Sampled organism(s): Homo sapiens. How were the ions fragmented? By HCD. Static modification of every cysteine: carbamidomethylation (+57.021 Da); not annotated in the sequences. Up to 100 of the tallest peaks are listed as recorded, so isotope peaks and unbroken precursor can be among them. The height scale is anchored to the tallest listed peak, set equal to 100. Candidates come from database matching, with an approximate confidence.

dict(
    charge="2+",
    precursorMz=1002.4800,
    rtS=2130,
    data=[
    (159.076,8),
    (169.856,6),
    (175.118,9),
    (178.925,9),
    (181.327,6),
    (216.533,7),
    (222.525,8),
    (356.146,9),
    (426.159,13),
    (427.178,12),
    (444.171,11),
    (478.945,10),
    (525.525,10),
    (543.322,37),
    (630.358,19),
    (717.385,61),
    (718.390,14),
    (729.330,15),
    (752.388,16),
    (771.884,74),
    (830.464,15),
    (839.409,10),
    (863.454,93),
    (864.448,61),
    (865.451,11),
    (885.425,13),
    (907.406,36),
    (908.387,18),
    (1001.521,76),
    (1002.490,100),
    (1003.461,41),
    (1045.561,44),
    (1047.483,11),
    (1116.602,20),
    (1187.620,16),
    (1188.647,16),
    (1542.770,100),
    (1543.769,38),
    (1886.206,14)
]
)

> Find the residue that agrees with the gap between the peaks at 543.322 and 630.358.
With a residue mass of 87.032, serine (S) matches the gap of 87.036.

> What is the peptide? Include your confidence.
SASSEPEEAASQLSSPSLAR [0.99]

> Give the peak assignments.
b2 159.076; y1 175.118; internal-EPE 356.146; internal-PEEA 427.178; b5-H2O 444.171; y5 543.322; y6 630.358; y7 717.385; y7 13C 718.390; y15++ 771.884; y8 830.464; y10 1045.561; y11 1116.602; y12 1187.620; y15 1542.770; y15 13C 1543.769

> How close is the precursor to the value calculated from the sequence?
The calculated value is m/z 1002.4794, and the resulting error is +0.6 ppm.

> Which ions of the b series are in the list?
b2.